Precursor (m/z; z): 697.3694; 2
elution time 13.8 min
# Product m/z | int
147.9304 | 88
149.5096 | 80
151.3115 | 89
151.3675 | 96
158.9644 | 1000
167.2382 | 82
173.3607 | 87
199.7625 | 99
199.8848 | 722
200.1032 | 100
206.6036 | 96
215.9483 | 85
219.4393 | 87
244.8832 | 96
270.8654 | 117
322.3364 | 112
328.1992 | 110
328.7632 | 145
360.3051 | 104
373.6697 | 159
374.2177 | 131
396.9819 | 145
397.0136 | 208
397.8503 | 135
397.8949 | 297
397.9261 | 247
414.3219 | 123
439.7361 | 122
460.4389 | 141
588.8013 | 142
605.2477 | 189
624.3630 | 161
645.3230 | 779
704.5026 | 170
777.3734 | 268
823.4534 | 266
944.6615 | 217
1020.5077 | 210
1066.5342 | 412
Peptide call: AKQNEAQLHAQR (probable)
PTMs: none; Calculated monoisotopic mass: 1392.7222 Da; Error: +1.5 ppm; Bond coverage: 4 of 11; Protein: Chromosome partition protein Smc (smc, A0A0B7GWL8); Residues the ladder does not order: A1-Q3, N4-E5, A6-Q7, L8-H9, A10-R12
Interpreted peaks:
m/z 1066.5342: y9+
m/z 823.4534: y7+
m/z 1020.5077: b9+
m/z 624.3630: y5+
m/z 588.8013: y10-H2O++
m/z 374.2177: y3+
m/z 328.1992: b3+

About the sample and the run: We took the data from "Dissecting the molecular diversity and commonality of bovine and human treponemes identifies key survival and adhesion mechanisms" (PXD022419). Sample conditions: organism: Treponema phagedenis; material: cell pellet. Proteolysis: trypsin. Instrument used: Q Exactive.